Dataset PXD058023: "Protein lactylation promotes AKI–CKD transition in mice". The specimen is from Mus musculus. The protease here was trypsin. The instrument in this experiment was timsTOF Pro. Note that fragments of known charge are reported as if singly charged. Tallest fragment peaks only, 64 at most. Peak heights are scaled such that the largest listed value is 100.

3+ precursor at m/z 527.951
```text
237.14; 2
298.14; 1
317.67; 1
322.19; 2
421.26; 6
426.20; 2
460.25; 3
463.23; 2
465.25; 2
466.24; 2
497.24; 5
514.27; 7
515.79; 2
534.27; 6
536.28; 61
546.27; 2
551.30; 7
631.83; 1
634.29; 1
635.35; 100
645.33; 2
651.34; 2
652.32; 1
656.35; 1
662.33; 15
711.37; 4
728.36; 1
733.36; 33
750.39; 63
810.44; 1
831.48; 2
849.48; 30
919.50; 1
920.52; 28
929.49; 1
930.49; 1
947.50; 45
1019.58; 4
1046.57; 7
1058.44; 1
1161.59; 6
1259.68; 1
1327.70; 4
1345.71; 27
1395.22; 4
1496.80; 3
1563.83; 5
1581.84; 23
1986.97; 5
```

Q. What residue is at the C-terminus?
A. Arginine, written R.

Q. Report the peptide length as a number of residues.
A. A total of 13 residues.

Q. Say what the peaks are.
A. y2 +FR 322.19, y3 +V 421.26, y4 +D 536.28, y5 +V 635.35, y6 +K[hydroxyisobutyryl] 849.48, y7 +A 920.52, y11 1345.71, b2 +VH 237.14, b4 +PE 463.23, b5 +A 534.27, b6 +Q 662.33, b7 +A 733.36, b8 +K[hydroxyisobutyryl] 947.50, b9 +V 1046.57, b10 +D 1161.59, y6-H2O 831.48, y8-H2O 2+ 515.79, y11-H2O 1327.70, b8-H2O 929.49, b8-H2O 2+ 465.25, a8 919.50, p 1581.84, PEA internal 298.14, PEAQ internal 426.20, PEAQA internal 497.24, PEAQAK[hydroxyisobutyryl] internal 711.37, b8-H2O M+1 930.49

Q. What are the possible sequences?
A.
#1 VHPEAQAK[hydroxyisobutyryl]VDVFR, probability 90%

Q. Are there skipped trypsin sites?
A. Zero missed sites.

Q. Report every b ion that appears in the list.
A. b2, b4, b5, b6, b7, b8, b9 and b10.

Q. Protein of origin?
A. Proteasome activator complex subunit 1 (Psme1, P97371), residues 6 to 18.